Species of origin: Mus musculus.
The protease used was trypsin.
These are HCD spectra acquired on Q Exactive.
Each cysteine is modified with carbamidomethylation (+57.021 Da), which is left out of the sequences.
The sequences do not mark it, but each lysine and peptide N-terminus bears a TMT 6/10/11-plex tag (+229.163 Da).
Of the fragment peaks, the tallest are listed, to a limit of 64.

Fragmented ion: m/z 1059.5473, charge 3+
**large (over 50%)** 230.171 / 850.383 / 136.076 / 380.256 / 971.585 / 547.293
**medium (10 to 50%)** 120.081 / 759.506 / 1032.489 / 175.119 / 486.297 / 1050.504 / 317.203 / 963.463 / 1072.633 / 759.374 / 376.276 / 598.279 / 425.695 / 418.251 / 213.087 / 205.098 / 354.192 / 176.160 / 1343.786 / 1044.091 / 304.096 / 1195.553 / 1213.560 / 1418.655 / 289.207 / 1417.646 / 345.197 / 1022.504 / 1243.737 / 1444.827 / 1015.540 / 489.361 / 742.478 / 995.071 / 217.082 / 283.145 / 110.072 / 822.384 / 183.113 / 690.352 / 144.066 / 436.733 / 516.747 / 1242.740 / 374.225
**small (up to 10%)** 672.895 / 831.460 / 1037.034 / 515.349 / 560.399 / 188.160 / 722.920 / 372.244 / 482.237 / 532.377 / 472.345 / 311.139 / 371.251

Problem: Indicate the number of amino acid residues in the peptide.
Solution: It contains 24 residues.

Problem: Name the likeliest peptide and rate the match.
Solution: STEE(me)CLSYFGVSETTGLTPDQVKR
ID confidence: 0.90

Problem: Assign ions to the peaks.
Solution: imm(F) 120.081 | imm(Y) 136.076 | y1 175.119 | int. FG 205.098 | int. PD 213.087 | int. SE 217.082 | intact tag 230.171 | int. YF-CO 283.145 | a1 289.207 | int. E(me)C 304.096 | int. YF 311.139 | b1 317.203 | y4++ 380.256 | b2 418.251 | y6++ 486.297 | y2-NH3 515.349 | y2 532.377 | b3 547.293 | b4 690.352 | y11++ 722.920 | y4-NH3 742.478 | y4 759.506 | a5 822.384 | b5 850.383 | b6 963.463 | y6 971.585 | a7 1022.504 | b7-H2O 1032.489 | b7 1050.504 | y7 1072.633 | b8-H2O 1195.553 | b8 1213.560 | y9 1242.740 | y9 M+1 1243.737 | y10 1343.786 | b10 1417.646 | b10 M+1 1418.655 | y11 1444.827